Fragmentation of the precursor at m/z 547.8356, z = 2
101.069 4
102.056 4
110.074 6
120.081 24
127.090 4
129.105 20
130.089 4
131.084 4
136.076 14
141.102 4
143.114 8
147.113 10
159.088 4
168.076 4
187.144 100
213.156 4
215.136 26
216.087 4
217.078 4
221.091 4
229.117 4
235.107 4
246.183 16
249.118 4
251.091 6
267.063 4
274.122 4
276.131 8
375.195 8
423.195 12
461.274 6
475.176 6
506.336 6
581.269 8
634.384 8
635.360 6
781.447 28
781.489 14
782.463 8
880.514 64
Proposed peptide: TLVFQFLVK, 0.99
Modified residues: none
Formula: C55H87N11O12
Calculated monoisotopic mass: 1093.6536 Da
Precursor mass error: +2.8 ppm
Observed mass: 1093.657 Da
Stretches of unproven order: T1-L2, F6-L7
Assigned peaks: 187.14 [a2], 880.51 [y7], 781.45 [y6], 215.14 [b2], 120.08 [imm(F)], 246.18 [y2], 147.11 [y1], 276.13 [FQ internal], 634.38 [y5], 461.27 [b4], 506.34 [y4], 101.07 [imm(Q)], 213.16 [LV internal]

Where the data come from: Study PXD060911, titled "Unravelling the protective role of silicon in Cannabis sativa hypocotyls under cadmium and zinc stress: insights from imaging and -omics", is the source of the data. Sample source (organism): Cannabis sativa. The sample: material: hypocotyl; treatment: cadmium + silicon. Digestion was done with trypsin. Data were collected with CID fragmentation on TripleTOF 6600.